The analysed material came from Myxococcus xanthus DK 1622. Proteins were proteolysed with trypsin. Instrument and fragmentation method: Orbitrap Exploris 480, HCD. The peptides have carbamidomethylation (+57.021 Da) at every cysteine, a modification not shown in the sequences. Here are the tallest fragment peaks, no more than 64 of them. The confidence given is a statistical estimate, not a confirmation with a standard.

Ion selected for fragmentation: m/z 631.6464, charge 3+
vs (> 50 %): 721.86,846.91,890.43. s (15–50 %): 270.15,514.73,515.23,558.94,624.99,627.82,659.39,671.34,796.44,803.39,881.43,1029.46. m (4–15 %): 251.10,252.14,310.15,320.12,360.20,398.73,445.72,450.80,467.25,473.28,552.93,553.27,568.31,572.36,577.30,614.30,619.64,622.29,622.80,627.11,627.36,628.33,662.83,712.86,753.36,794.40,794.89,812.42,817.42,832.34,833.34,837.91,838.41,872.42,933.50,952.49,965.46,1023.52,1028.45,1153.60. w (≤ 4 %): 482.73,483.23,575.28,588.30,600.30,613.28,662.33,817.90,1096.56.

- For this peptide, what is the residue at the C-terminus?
  Arginine (R)

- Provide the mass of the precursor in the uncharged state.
  Using (m/z − 1.00728) × 3, the mass is 1891.917 Da.

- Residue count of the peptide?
  Peptide length = 17 residues.

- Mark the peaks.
  360.20 (y3 +ANR) | 473.28 (y4 +L) | 572.36 (y5 +V) | 659.39 (y6 +S) | 796.44 (y7 +H) | 398.73 (y7²⁺) | 933.50 (y8 +H) | 467.25 (y8²⁺) | 1096.56 (y9 +Y) | 1153.60 (y10 +G) | 577.30 (y10²⁺) | 627.82 (y11²⁺ +T) | 671.34 (y12²⁺ +S) | 721.86 (y13²⁺ +T) | 803.39 (y14²⁺ +Y) | 846.91 (y15²⁺ +S) | 890.43 (y16²⁺ +S) | 662.33 (y12-H2O²⁺) | 662.83 (y12-NH3²⁺) | 712.86 (y13-H2O²⁺) | 794.89 (y14-NH3²⁺) | 837.91 (y15-H2O²⁺) | 838.41 (y15-NH3²⁺) | 881.43 (y16-H2O²⁺) | 270.15 (b3-H2O) | 251.10 (SY internal)

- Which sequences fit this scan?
  ISSYTSTGYHHSVLANR - 0.99

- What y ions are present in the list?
  y3, y4, y5, y6, y7, y8, y9, y10, y11, y12, y13, y14, y15 and y16.

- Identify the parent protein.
  Polyketide synthase type I (MXAN_4530, Q1D3S5), residues 302 to 318.

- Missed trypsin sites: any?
  None present.